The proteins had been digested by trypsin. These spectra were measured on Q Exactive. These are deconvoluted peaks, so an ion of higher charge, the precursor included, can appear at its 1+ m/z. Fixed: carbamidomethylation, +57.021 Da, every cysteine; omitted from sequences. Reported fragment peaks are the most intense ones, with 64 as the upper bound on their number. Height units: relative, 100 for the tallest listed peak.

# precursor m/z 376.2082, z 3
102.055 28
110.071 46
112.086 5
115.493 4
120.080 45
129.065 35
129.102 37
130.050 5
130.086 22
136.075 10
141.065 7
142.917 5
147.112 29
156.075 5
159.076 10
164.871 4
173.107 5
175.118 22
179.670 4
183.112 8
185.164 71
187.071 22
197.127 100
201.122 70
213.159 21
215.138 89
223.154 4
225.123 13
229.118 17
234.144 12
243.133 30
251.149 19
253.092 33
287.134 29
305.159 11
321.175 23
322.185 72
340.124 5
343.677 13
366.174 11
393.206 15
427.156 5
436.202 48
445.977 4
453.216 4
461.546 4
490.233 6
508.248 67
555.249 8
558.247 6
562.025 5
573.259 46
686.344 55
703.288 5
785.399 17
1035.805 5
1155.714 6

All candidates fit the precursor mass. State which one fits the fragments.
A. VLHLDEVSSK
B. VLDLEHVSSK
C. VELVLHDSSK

C fits best. Matched b and y ions per candidate: 4 for A, 6 for B and 10 for C.

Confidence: firm, 99%
Marked peaks:
201.122  a2
686.344  y6
436.202  y4
573.259  y5
110.071  immonium H
129.102  y1-18
147.112  y1
287.134  y5^2
102.055  immonium E
321.175  y3
130.086  y1-17
229.118  b2
393.206  y7^2
343.677  y6^2
234.144  y2
366.174  int. LHD
555.249  y5-18
340.124  int. HDS
427.156  int. HDSS